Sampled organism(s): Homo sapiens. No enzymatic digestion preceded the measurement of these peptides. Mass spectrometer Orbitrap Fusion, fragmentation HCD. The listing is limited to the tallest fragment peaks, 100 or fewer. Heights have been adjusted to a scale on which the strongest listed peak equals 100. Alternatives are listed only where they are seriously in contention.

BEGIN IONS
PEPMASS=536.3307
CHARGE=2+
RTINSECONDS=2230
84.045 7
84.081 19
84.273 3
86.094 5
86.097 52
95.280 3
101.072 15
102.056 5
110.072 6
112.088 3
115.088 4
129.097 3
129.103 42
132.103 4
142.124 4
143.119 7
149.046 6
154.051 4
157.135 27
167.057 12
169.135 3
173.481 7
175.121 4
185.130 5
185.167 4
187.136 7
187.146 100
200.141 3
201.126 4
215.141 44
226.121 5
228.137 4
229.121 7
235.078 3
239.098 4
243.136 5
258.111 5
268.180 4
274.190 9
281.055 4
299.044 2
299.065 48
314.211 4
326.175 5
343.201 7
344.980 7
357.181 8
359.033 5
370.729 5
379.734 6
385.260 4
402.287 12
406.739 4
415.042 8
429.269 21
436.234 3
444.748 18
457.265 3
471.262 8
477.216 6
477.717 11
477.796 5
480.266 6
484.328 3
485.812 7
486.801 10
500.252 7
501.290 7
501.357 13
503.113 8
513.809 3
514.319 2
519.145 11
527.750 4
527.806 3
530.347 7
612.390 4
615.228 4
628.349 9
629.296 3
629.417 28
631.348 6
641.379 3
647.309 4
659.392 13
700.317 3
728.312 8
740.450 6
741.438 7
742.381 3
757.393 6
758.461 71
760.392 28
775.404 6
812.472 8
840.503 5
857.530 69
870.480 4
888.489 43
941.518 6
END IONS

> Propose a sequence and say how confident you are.
TLVEQVKRV (0.99)

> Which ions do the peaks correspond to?
84.045	imm. E-H2O
84.081	imm. K-NH3
86.097	imm. L/I
101.072	imm. Q
102.056	imm. E
112.088	imm. R-NH3
187.146	a(2)
200.141	QV-CO internal
201.126	VE-CO internal
215.141	b(2)
228.137	QV internal
229.121	VE internal
258.111	EQ internal
274.190	y(2)
314.211	b(3)
357.181	VEQ internal
370.729	y(6)-H2O^2
379.734	y(6)^2
385.260	y(3)-NH3
402.287	y(3)
429.269	y(7)^2
477.796	b(8)^2
484.328	y(4)-NH3
485.812	y(8)^2
501.357	y(4)
612.390	y(5)-NH3
629.417	y(5)
740.450	y(6)-H2O
741.438	y(6)-NH3
758.461	y(6)
840.503	y(7)-NH3
857.530	y(7)
Probable second peptide in the scan: ALKERVDEL [z=2] - y(1) 132.103, b(2) 185.130, y(5) 631.348, y(6) 760.392, b(7) 812.472, y(7) 888.489, b(8) 941.518